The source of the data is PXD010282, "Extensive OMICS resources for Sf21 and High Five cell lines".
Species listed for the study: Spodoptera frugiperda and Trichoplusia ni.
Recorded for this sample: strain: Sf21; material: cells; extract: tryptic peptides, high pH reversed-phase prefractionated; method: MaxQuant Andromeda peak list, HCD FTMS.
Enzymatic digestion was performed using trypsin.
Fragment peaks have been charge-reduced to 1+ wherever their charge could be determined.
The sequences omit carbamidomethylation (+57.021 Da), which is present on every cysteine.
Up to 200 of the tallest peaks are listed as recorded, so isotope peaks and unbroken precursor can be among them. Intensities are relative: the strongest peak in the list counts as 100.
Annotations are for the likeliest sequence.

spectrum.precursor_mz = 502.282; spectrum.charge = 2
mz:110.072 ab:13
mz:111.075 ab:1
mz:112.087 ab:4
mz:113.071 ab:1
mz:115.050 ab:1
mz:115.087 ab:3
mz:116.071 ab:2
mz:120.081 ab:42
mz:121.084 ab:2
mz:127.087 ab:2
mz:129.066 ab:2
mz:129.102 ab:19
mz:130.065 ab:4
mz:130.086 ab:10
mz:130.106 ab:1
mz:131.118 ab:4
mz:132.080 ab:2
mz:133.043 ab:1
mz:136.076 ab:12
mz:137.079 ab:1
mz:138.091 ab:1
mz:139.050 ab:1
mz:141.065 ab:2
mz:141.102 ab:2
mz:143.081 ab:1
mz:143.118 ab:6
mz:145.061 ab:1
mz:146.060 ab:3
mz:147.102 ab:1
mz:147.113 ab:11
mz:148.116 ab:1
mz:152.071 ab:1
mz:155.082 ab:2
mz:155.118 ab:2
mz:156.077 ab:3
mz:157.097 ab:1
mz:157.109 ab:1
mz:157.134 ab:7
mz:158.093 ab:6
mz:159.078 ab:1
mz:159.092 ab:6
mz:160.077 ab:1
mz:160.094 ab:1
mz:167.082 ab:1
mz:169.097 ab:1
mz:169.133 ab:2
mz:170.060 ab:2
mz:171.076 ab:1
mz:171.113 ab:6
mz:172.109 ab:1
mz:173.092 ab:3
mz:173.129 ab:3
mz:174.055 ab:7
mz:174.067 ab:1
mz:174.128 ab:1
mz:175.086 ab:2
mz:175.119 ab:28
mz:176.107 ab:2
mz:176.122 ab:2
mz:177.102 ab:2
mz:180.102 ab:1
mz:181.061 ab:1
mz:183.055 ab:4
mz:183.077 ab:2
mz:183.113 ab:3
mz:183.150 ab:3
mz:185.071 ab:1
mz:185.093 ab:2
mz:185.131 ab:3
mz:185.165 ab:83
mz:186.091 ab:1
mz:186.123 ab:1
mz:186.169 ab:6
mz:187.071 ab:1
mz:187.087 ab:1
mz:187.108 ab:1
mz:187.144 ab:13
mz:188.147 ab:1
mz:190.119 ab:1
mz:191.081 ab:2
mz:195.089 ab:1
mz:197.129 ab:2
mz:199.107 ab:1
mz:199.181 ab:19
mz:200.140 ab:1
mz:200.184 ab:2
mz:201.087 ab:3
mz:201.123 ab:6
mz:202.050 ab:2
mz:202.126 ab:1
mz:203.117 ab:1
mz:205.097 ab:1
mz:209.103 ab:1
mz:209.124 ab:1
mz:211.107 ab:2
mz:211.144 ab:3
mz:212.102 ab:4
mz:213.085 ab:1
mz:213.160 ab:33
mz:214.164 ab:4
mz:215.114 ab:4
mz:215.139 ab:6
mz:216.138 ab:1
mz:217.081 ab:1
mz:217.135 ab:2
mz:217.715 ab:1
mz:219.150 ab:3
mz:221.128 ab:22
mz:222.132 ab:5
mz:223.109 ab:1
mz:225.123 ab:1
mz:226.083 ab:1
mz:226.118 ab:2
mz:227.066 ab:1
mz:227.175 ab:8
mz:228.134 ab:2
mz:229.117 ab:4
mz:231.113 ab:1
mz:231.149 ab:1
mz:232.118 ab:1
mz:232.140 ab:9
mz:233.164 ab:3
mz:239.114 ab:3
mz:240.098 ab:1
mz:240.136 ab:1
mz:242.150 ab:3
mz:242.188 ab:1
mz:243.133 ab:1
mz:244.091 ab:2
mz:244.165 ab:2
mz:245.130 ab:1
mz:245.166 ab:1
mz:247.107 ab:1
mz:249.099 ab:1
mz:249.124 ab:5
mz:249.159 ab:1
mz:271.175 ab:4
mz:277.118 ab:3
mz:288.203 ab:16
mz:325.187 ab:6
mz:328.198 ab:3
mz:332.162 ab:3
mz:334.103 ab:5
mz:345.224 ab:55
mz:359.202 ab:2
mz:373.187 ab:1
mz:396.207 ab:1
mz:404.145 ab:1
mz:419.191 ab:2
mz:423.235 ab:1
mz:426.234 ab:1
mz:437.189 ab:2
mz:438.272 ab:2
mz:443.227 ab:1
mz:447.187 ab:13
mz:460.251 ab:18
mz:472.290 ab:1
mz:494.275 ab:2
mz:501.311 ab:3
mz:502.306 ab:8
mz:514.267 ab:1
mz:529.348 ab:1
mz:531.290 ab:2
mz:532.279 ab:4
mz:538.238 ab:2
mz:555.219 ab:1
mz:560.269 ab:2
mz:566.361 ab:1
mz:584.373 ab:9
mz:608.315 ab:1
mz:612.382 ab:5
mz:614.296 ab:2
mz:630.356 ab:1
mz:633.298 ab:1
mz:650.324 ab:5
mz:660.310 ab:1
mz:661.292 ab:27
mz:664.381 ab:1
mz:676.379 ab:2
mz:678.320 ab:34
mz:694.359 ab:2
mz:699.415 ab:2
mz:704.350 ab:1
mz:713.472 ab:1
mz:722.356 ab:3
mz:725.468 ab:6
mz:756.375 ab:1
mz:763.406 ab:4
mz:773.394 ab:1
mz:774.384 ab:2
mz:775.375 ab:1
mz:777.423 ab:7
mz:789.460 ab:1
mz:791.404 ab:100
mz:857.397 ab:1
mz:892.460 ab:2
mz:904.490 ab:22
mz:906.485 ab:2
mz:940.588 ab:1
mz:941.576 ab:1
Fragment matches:
m/z 175.119: y1
m/z 232.140: y2
m/z 345.224: y3
m/z 460.251: y4
m/z 678.320: y5
m/z 791.404: y6
m/z 396.207: y6++
m/z 904.490: y7
m/z 213.160: b2
m/z 157.109: y1-H2O
m/z 158.093: y1-NH3
m/z 215.114: y2-NH3
m/z 328.198: y3-NH3
m/z 443.227: y4-NH3
m/z 660.310: y5-H2O
m/z 661.292: y5-NH3
m/z 773.394: y6-H2O
m/z 774.384: y6-NH3
m/z 185.165: a2
m/z 143.118: internal-IG-CO
m/z 171.113: internal-IG
m/z 199.181: internal-LL-CO
m/z 201.123: internal-DI-CO
m/z 227.175: internal-LL
m/z 229.117: internal-DI
m/z 332.162: internal-LW(diox)
m/z 334.103: internal-W(diox)D
m/z 447.187: internal-LW(diox)D
m/z 560.269: internal-LLW(diox)D
m/z 112.087: immonium R-NH3
m/z 159.092: immonium W
m/z 160.094: immonium W iso1
m/z 176.122: y1 iso1
m/z 186.169: a2 iso1
m/z 200.184: internal-LL-CO iso1
m/z 202.126: internal-DI-CO iso1
m/z 214.164: b2 iso1
Potential peptides:
* VLLW(diox)DIGR | 90%
Modifications: dioxidation on W4 | Order not shown by the fragments: none